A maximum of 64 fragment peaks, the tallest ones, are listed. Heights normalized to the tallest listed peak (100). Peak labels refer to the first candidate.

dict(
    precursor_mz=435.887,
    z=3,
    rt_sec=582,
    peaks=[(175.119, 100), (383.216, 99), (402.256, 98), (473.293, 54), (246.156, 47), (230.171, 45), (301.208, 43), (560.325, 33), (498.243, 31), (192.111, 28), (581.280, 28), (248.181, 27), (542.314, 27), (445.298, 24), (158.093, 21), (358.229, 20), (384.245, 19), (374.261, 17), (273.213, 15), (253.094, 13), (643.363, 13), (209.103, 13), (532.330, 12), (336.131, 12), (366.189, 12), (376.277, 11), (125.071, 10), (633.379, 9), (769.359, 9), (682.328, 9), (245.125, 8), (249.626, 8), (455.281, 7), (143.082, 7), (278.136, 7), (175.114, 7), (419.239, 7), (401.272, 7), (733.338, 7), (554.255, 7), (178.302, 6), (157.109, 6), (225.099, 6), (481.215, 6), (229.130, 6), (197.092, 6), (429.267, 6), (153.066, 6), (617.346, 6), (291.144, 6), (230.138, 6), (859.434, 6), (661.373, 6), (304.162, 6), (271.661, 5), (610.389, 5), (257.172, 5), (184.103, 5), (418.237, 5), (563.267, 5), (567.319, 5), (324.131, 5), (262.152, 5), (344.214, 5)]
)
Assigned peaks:
157.109: y1-H2O
158.093: y1-NH3
175.119: y1
192.111: y3²⁺
209.103: internal HA
225.099: internal DH-CO
229.130: y2-NH3
230.171: tag ion
246.156: y2
249.626: y4²⁺
253.094: internal DH
273.213: a1
301.208: b1
324.131: internal DHA
366.189: y3-NH3
374.261: a2
383.216: y3
384.245: b2-H2O
402.256: b2
445.298: a3
455.281: b3-H2O
473.293: b3
481.215: y4-NH3
498.243: y4
532.330: a4
542.314: b4-H2O
560.325: b4
581.280: y5-CH4SO
633.379: a5
643.363: b5-H2O
661.373: b5
682.328: y6-CH4SO
769.359: y7-CH4SO
859.434: b7-CH4SO
Candidates:
  [TMT6plex]-ATASTM[Oxidation]DHAR [0.99]
Molecular formula: C49[13C]4H89N16[15N]O19S; Calculated mass: 1304.6346 Da; Intensity explained: 79%; Bonds covered: 9 of 9; Source protein: Myelin basic protein (Mbp, P04370); Protein positions: 148-157; Termini: one end was not made by the enzyme; Order not fixed by the main ion series: none

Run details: Source species: Mus musculus. Sample conditions: material: spinal cord, Triton X-100 insoluble fraction; extract: 0.5% Triton X-100 insoluble fraction. The proteins were cleaved with trypsin. Measurements were performed with Orbitrap Fusion Lumos as the instrument.